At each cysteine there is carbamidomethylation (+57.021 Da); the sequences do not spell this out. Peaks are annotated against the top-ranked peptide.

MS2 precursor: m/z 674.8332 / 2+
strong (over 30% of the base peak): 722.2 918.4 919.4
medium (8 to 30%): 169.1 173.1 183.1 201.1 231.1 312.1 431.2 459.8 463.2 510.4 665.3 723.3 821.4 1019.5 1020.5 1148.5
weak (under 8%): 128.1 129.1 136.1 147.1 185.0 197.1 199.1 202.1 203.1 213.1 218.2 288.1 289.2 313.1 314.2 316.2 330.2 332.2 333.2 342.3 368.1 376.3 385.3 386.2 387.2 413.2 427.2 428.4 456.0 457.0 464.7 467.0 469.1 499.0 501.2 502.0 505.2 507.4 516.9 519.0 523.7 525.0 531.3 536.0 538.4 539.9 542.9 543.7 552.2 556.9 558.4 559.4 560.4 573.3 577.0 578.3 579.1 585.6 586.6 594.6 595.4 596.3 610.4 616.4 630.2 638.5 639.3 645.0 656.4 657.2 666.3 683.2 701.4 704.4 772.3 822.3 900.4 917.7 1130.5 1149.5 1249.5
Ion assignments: 147.1 (y1 +K); 218.2 (y2 +A); 289.2 (y3 +A); 376.3 (y4 +S); 463.2 (y5 +S); 578.3 (y6 +D); 665.3 (y7 +S); 722.2 (y8 +G); 821.4 (y9 +V); 918.4 (y10 +P); 459.8 (y10(2+)); 1019.5 (y11 +T); 510.4 (y11(2+)); 1148.5 (y12 +E); 1249.5 (y13 +T); 201.1 (b2 +VT); 330.2 (b3 +E); 431.2 (b4 +T); 704.4 (y8-H2O); 900.4 (y10-H2O); 1130.5 (y12-H2O); 183.1 (b2-H2O); 312.1 (b3-H2O); 413.2 (b4-H2O); 173.1 (a2); 656.4 (a7); 723.3 (y8+i); 822.3 (y9+i); 919.4 (y10+i); 1020.5 (y11+i); 1149.5 (y12+i)
Suggested sequence: VTETPVGSDSSAAK (prob. 99%)
PTMs: none
Molecular formula: C55H93N15O24
Error: +0.0 ppm
Intensity explained: 62%
Bonds covered: 13 of 13
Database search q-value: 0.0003
Source protein: J domain-containing protein (A0A3Q7FTP6)
Position in protein: 679-692
Taxon: Solanum lycopersicum
Stretches of unproven order: none

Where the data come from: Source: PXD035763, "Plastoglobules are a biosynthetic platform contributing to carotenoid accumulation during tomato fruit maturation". Organism(s): Solanum lycopersicum. The sample: strain: Micro-Tom; material: fruit plastoglobules. Digestion protease: trypsin. The instrument in this experiment was Orbitrap Exploris 480. The fragment scans are low resolution (about ±0.5 m/z).